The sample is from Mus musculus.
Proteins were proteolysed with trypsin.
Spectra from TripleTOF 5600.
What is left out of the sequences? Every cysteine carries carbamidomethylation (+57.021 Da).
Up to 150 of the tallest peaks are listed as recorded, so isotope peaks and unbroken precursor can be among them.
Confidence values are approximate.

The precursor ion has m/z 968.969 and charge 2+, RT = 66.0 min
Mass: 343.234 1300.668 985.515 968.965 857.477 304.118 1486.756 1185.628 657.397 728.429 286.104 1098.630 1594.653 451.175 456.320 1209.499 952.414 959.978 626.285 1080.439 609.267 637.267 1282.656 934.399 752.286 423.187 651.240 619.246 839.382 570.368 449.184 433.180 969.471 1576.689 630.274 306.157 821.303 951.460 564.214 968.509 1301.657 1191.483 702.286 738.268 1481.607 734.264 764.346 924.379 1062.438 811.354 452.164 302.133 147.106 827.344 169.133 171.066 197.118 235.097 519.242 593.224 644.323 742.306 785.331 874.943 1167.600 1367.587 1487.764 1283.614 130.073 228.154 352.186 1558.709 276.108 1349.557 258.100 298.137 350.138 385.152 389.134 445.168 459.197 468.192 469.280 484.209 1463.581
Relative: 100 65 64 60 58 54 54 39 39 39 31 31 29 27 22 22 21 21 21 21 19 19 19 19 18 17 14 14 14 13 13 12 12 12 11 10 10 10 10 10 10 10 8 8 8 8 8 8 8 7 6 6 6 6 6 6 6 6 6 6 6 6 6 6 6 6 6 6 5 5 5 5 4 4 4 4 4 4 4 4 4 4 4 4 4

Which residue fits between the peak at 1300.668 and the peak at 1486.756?
The residue mass of tryptophan (W) is 186.079, which matches the gap of 186.088.

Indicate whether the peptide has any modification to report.
No.

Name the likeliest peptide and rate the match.
- TSDFWDSLQEASNLPVK (0.99)

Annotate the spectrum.
286.104 (b3-18), 304.118 (b3), 343.234 (y3), 350.138 (int SDF), 423.187 (a4), 433.180 (b4-18), 449.184 (int DFW), 451.175 (b4), 456.320 (y4), 564.214 (int DFWD), 570.368 (y5), 609.267 (a5), 619.246 (b5-18), 637.267 (b5), 657.397 (y6), 728.429 (y7), 734.264 (b6-18), 752.286 (b6), 821.303 (b7-18), 857.477 (y8), 874.943 (y15(2+)), 934.399 (b8-18), 952.414 (b8), 959.978 (prec-18(2+)), 968.965 (prec(2+)), 969.471 (prec(2+) M+1), 985.515 (y9), 1062.438 (b9-18), 1098.630 (y10), 1185.628 (y11), 1191.483 (b10-18), 1209.499 (b10), 1282.656 (y12-18), 1300.668 (y12), 1349.557 (b12-18), 1367.587 (b12), 1463.581 (b13-18), 1481.607 (b13), 1486.756 (y13), 1487.764 (y13 M+1), 1576.689 (b14-18)

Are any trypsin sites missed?
Missed sites: 0.